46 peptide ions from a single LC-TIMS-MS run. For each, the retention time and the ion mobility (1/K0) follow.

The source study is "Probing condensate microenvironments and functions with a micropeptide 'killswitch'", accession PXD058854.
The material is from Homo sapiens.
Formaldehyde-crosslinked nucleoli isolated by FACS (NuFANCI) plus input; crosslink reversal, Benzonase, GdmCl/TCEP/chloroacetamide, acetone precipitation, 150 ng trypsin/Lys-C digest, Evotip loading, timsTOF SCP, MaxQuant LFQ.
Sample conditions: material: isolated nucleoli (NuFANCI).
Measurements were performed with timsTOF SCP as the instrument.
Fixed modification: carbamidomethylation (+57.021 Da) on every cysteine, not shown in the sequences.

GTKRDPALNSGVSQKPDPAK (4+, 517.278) RT 12.5 min; 1/K0 = 0.844
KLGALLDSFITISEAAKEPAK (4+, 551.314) RT 52.1 min; 1/K0 = 0.864
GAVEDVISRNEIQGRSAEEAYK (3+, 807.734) RT 28.9 min; 1/K0 = 0.971
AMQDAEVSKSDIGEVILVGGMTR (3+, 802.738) RT 44.0 min; 1/K0 = 1.042
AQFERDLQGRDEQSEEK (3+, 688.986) RT 15.2 min; 1/K0 = 0.884
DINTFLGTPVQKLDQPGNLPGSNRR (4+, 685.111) RT 42.3 min; 1/K0 = 0.922
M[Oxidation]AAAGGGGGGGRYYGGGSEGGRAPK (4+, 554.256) RT 13.1 min; 1/K0 = 0.869
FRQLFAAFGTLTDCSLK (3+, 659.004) RT 50.1 min; 1/K0 = 0.837
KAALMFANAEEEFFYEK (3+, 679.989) RT 46.3 min; 1/K0 = 0.900
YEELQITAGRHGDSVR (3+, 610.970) RT 21.6 min; 1/K0 = 0.844
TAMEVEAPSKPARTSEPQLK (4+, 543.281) RT 21.7 min; 1/K0 = 0.858
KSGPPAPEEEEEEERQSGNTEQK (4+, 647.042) RT 12.7 min; 1/K0 = 0.855
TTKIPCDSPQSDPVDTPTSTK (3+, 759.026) RT 20.8 min; 1/K0 = 0.912
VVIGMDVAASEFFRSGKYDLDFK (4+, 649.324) RT 52.7 min; 1/K0 = 0.917
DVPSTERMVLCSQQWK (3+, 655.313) RT 36.5 min; 1/K0 = 0.892
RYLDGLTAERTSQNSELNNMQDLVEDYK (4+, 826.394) RT 42.5 min; 1/K0 = 0.990
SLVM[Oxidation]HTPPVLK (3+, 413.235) RT 31.5 min; 1/K0 = 0.732
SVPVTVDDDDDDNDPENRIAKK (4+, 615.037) RT 22.7 min; 1/K0 = 0.816
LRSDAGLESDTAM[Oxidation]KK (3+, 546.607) RT 12.6 min; 1/K0 = 0.863
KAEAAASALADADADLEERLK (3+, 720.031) RT 38.9 min; 1/K0 = 1.000
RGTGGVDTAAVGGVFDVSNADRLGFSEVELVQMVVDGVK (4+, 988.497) RT 62.6 min; 1/K0 = 1.201
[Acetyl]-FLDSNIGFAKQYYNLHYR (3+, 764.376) RT 38.9 min; 1/K0 = 0.941
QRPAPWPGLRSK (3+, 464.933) RT 20.7 min; 1/K0 = 0.796
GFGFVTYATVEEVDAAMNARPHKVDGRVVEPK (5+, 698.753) RT 46.6 min; 1/K0 = 0.983
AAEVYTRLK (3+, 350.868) RT 16.9 min; 1/K0 = 0.676
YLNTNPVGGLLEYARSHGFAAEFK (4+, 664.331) RT 57.2 min; 1/K0 = 0.875
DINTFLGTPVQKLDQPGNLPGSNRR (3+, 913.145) RT 42.3 min; 1/K0 = 0.992
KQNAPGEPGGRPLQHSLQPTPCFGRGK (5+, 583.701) RT 21.6 min; 1/K0 = 0.888
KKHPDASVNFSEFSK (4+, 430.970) RT 22.0 min; 1/K0 = 0.777
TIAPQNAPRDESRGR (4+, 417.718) RT 11.7 min; 1/K0 = 0.732
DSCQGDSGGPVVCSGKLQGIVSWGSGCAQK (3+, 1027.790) RT 40.3 min; 1/K0 = 1.058
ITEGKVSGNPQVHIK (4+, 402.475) RT 16.8 min; 1/K0 = 0.753
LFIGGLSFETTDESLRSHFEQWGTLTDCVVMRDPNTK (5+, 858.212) RT 57.9 min; 1/K0 = 1.046
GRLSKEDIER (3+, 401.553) RT 12.0 min; 1/K0 = 0.715
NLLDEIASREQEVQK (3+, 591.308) RT 40.4 min; 1/K0 = 0.813
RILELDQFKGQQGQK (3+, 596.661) RT 26.6 min; 1/K0 = 0.858
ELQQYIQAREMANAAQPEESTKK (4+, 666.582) RT 29.1 min; 1/K0 = 0.883
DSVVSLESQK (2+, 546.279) RT 21.2 min; 1/K0 = 0.835
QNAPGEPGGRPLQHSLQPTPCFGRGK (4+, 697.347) RT 24.2 min; 1/K0 = 0.946
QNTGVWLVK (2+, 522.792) RT 32.5 min; 1/K0 = 0.844
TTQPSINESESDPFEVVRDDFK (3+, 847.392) RT 44.7 min; 1/K0 = 0.999
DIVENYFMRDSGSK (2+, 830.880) RT 36.0 min; 1/K0 = 1.076
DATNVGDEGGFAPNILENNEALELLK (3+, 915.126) RT 50.5 min; 1/K0 = 1.007
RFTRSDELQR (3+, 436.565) RT 12.2 min; 1/K0 = 0.747
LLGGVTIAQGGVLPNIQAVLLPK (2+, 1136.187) RT 62.2 min; 1/K0 = 1.287
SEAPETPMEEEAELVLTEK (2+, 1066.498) RT 48.8 min; 1/K0 = 1.199